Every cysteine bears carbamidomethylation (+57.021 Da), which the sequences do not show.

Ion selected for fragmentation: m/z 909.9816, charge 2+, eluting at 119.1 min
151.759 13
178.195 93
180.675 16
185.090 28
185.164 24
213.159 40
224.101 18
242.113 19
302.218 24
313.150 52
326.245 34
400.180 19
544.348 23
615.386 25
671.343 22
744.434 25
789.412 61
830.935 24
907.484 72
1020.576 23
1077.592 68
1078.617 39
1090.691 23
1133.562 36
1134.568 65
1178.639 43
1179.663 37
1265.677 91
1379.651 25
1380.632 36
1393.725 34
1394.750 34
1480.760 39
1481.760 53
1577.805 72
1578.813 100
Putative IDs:
1. AAVPSGASTGIYEALELR(me)	0.75
2. AAVPSGASTGIYEALE(me)LR	0.15
Localization is not certain.
Measured neutral mass: 1817.949 Da
What each peak is (first sequence): 302.218 y2; 544.348 y4; 615.386 y5; 744.434 y6; 907.484 y7; 1020.576 y8; 1077.592 y9; 1178.639 y10; 1265.677 y11; 1393.725 y13; 1480.760 y14; 1577.805 y15; 789.412 y15²⁺; 185.090 internal-PS; 224.101 internal-PSG-H2O; 242.113 internal-PSG; 313.150 internal-PSGA; 400.180 internal-PSGAS; 1481.760 y14 13C; 1578.813 y15 13C

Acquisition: The sample is from Homo sapiens. Protease used: trypsin. Instrument = Orbitrap Fusion Lumos.